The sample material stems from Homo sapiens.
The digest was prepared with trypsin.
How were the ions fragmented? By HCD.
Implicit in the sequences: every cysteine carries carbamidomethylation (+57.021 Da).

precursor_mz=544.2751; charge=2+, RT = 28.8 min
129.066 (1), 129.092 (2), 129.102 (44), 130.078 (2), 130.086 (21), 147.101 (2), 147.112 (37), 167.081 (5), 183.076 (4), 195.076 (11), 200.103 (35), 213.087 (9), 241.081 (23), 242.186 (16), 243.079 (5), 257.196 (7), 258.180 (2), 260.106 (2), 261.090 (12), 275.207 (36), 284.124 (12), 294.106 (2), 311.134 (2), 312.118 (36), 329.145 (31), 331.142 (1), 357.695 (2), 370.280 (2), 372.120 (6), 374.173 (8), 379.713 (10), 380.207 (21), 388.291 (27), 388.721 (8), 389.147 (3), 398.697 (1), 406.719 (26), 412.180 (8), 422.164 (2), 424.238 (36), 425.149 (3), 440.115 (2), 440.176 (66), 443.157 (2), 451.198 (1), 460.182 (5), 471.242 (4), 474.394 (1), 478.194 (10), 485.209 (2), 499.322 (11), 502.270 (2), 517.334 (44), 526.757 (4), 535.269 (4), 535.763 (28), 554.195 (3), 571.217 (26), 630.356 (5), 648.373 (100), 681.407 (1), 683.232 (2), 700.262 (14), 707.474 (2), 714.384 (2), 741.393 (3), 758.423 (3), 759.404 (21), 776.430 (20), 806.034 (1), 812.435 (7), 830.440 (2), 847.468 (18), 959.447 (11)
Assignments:
- 129.102: y1-H2O
- 130.086: y1-NH3
- 147.112: y1
- 200.103: int(AQ)
- 213.087: a2
- 241.081: b2
- 242.186: int(LK)
- 243.079: int(ME-H2O)
- 257.196: y2-H2O
- 258.180: y2-NH3
- 260.106: int(QM)
- 261.090: int(ME)
- 275.207: y2
- 284.124: a3
- 294.106: b3-H2O
- 311.134: int(EAQ-H2O)
- 312.118: b3
- 329.145: int(EAQ)
- 331.142: int(AQM)
- 370.280: y3-H2O
- 374.173: int(MEL)
- 379.713: y6-H2O++
- 380.207: y6-NH3++
- 388.291: y3
- 388.721: y6++
- 389.147: int(QME)
- 412.180: a4
- 422.164: b4-H2O
- 424.238: y7++
- 440.176: b4
- 460.182: int(EAQM)
- 499.322: y4-H2O
- 502.270: int(MELK)
- 517.334: y4
- 535.269: parent-H2O++
- 535.763: parent-NH3++
- 554.195: b5-NH3
- 571.217: b5
- 630.356: y5-H2O
- 648.373: y5
- 683.232: b6-NH3
- 700.262: b6
- 758.423: y6-H2O
- 759.404: y6-NH3
- 776.430: y6
- 830.440: y7-NH3
- 847.468: y7
Candidates, best first:
1. [Gln->pyro-Glu]-QEAQMELKK	firm, 99%
Elemental formula: C46H78N12O16S
Theoretical neutral mass: 1086.5379 Da
Error: -2.1 ppm
Cleavages seen: 7 of 8
Protein match: Factor associated with metabolism and energy (CCDC198, Q9NVL8)
Position in protein: 164-172
Taxon: Homo sapiens
Residues the ladder does not order: Q1-E2